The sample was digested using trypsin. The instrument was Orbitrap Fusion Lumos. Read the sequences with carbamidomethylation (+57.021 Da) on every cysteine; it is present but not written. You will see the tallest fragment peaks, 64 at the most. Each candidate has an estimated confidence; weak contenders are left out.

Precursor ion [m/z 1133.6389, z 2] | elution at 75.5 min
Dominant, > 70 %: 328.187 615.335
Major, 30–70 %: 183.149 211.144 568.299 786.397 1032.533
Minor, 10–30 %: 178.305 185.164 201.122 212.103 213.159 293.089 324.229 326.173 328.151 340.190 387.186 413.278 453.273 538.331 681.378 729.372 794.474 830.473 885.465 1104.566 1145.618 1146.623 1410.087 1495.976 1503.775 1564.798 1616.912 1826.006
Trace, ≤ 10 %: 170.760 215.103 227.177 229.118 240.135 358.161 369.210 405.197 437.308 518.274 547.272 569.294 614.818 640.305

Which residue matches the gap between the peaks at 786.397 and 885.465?
For a gap of 99.068, the match is valine (V), with residue mass 99.068.

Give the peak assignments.
405.197: y(3), 518.274: y(4), 615.335: y(5), 729.372: y(6), 786.397: y(7), 885.465: y(8), 1032.533: y(9), 1145.618: y(10), 1826.006: y(16), 213.159: b(2), 328.187: b(3), 387.186: y(3)-H2O, 185.164: a(2), 183.149: LP-CO internal, 201.122: DL-CO internal, 211.144: LP internal, 212.103: NP internal, 215.103: VD internal, 227.177: LL internal, 229.118: DL internal, 324.229: LPL internal, 358.161: LED internal, 437.308: LPLL internal, 453.273: PLLE internal, 568.299: PLLED internal, 681.378: PLLEDL internal, 1146.623: y(10)+i

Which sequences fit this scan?
LVDLPLLEDLLFVGNPLEEK
Confidence: almost certain

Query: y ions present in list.
y3, y4, y5, y6, y7, y8, y9, y10 and y16.

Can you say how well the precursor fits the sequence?
Since the calculated m/z is 1133.6327, the error works out to +5.5 ppm.

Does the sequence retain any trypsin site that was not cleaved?
No missed sites.

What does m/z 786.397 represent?
Peak at m/z 786.397, assigned y(7): the last 7 residues (GNPLEEK), charge 1+.